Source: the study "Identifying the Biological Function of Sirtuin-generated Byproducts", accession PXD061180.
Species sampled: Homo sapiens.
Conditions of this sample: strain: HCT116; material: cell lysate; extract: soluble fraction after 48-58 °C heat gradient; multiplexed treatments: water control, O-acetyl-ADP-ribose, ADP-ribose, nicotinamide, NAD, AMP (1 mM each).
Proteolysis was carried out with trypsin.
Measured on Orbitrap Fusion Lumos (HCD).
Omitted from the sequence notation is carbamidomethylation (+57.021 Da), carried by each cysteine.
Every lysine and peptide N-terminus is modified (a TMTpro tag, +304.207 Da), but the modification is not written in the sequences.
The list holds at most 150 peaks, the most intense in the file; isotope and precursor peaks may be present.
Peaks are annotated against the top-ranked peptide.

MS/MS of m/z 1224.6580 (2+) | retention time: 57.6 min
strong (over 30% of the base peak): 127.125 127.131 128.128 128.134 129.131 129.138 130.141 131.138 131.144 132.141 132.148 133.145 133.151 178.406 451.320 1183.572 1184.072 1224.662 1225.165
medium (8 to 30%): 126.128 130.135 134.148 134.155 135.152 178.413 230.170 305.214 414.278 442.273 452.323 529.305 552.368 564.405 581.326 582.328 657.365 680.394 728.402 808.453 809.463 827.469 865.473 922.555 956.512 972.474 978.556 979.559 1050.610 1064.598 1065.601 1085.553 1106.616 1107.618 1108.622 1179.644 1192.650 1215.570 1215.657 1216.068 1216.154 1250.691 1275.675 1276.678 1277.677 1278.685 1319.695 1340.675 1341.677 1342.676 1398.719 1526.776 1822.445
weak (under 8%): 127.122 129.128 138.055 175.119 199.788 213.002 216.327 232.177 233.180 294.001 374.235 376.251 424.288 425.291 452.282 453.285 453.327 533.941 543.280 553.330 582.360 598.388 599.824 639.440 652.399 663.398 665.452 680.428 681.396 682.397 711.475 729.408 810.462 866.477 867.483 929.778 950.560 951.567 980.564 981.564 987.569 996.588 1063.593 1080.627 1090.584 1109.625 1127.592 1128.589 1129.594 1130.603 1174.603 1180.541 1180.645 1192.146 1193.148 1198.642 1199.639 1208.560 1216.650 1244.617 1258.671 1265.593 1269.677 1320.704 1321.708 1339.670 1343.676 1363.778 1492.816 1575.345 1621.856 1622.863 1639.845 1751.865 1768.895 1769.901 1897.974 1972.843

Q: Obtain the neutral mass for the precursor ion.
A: 2447.301 Da, found by subtracting 1.00728 from the m/z and multiplying the difference by 2.

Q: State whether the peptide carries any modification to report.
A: No, there is none to report.

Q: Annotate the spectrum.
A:
- tag reporter, 126.128
- tag reporter, 127.122
- tag reporter, 127.125
- tag reporter, 127.131
- tag reporter, 128.128
- tag reporter, 128.134
- tag reporter, 129.128
- tag reporter, 129.131
- tag reporter, 129.138
- tag reporter, 130.135
- tag reporter, 130.141
- tag reporter, 131.138
- tag reporter, 131.144
- tag reporter, 132.141
- tag reporter, 132.148
- tag reporter, 133.145
- tag reporter, 133.151
- tag reporter, 134.148
- tag reporter, 134.155
- tag reporter, 135.152
- tag ion, 305.214
- a_1, 414.278
- b_1, 442.273
- y_1, 451.320
- y_1 iso1, 452.323
- y_1 iso2, 453.327
- b_2, 529.305
- y_2, 552.368
- b_8^2, 599.824
- b_3, 657.365
- y_3-NH3, 663.398
- y_3, 680.428
- b_4, 728.402
- b_4 iso1, 729.408
- y_4, 809.463
- y_4 iso1, 810.462
- b_5, 827.469
- y_5, 922.555
- b_6, 956.512
- y_6, 1050.610
- b_7, 1085.553
- y_7, 1179.644
- y_7 iso1, 1180.645
- b_8, 1198.642
- b_8 iso1, 1199.639
- precursor-H2O^2, 1215.657
- precursor-H2O^2 iso1, 1216.154
- precursor-H2O^2 iso2, 1216.650
- precursor^2, 1224.662
- precursor^2 iso1, 1225.165
- y_8, 1250.691
- b_9, 1269.677
- y_9, 1363.778
- b_10, 1398.719
- y_10, 1492.816
- b_11, 1526.776
- y_11, 1621.856
- y_11 iso1, 1622.863
- b_12, 1639.845
- b_13-NH3, 1751.865
- b_13, 1768.895
- b_13 iso1, 1769.901

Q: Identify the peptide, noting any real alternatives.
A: HSQAVEELAEQLEQTK [0.90]

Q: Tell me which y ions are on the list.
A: y1, y2, y3, y4, y5, y6, y7, y8, y9, y10 and y11.

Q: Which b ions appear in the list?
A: b1, b2, b3, b4, b5, b6, b7, b8, b9, b10, b11, b12 and b13.

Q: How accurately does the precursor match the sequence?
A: By calculation the m/z is 1224.6649, which means an error of -5.7 ppm.